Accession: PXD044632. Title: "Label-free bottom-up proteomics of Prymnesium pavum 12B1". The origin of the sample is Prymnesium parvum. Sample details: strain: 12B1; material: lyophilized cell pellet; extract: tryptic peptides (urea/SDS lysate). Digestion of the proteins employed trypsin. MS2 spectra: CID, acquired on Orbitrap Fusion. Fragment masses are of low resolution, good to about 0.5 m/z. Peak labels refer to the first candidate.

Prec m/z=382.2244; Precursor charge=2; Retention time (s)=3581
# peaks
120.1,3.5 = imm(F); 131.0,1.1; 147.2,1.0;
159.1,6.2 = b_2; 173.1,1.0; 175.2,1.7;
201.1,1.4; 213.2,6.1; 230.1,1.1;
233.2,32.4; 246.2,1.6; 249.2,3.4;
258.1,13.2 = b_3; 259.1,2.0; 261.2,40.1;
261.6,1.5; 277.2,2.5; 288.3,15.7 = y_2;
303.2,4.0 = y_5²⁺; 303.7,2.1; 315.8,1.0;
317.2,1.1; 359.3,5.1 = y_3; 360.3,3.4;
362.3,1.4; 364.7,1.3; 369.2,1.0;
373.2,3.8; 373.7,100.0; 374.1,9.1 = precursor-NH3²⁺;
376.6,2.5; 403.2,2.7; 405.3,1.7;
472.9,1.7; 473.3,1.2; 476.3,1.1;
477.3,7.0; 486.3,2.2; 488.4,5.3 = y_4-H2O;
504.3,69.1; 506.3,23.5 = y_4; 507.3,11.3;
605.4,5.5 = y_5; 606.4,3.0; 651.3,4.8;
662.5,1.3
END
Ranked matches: {"TGVFALR": 0.99}
Chemical formula: C35H58N10O9
Precursor error: -6.0 ppm
Intensity explained: 22%
Backbone bonds with an ion: 4 of 6
From protein: Leucine-rich repeat-containing protein 57 (AB1Y20_006077, A0AB34J1L5)
Location: 17-23
Taxon: Prymnesium parvum